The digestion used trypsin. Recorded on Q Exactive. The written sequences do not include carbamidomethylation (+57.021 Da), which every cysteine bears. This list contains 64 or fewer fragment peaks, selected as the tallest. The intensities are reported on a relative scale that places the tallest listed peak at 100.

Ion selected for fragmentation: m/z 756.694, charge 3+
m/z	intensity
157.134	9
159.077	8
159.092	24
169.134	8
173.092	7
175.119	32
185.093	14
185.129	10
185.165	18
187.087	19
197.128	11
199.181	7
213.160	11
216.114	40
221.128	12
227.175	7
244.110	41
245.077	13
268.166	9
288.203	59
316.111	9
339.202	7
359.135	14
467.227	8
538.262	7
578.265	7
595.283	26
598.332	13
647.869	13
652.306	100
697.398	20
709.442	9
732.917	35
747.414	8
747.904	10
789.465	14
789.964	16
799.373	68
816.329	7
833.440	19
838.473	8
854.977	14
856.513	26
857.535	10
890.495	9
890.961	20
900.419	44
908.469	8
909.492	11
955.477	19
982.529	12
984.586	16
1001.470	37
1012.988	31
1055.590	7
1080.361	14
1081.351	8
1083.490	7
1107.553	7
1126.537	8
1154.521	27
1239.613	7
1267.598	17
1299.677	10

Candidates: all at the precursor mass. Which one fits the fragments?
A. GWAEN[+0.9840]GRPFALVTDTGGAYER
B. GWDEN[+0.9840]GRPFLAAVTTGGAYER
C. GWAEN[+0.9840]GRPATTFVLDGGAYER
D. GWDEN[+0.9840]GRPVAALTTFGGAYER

Final answer: D, GWDEN[+0.9840]GRPVAALTTFGGAYER. Matches among the b and y ions: 7 for A, 12 for B, 8 for C and 18 for D.

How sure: 99%
Ions assigned:
  175.119 y1
  467.227 y3
  538.262 y4
  595.283 y5
  652.306 y6
  799.373 y7
  900.419 y8
  1001.470 y9
  833.440 y16^2
  890.961 y17^2
  955.477 y18^2
  1012.988 y19^2
  244.110 b2
  359.135 b3
  816.329 b7
  1083.490 b10
  1154.521 b11
  1267.598 b12
  578.265 y5-NH3
  1239.613 y12-NH3
  216.114 a2
  157.134 int(AL-CO)
  169.134 int(PV-CO)
  185.129 int(AL)
  197.128 int(PV)
  245.077 int(DE)
  268.166 int(PVA)
  339.202 int(PVAA)
  159.092 W immonium